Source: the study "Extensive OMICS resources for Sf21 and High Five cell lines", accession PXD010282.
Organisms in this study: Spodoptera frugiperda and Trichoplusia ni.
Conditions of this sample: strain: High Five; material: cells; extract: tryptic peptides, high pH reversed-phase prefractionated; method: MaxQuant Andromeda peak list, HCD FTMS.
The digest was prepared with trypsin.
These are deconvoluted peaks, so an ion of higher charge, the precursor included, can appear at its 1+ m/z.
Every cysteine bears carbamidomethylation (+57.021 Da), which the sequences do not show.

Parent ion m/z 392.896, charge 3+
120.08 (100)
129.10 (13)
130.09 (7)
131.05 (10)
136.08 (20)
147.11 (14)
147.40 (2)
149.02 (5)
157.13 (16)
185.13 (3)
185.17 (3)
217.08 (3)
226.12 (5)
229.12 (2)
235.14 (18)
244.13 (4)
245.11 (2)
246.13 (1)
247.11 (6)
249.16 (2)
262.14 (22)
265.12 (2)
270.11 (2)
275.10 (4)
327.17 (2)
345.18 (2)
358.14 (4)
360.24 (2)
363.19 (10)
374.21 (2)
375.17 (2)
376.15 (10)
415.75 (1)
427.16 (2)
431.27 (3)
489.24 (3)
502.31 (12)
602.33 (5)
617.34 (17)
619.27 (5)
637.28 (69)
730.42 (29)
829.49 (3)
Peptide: ALYVLDAAGRK
P(correct): 0.99
Calculated monoisotopic mass: 1175.6663 Da
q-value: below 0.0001
Neutral mass: 1175.666 Da
Order taken from the database: A1-L2, G9-R10
Fragment annotation:
129.10  y1-H2O
130.09  y1-NH3
136.08  immonium Y
147.11  y1
157.13  a2
185.13  b2
360.24  y3
431.27  y4
502.31  y5
617.34  y6
730.42  y7
829.49  y8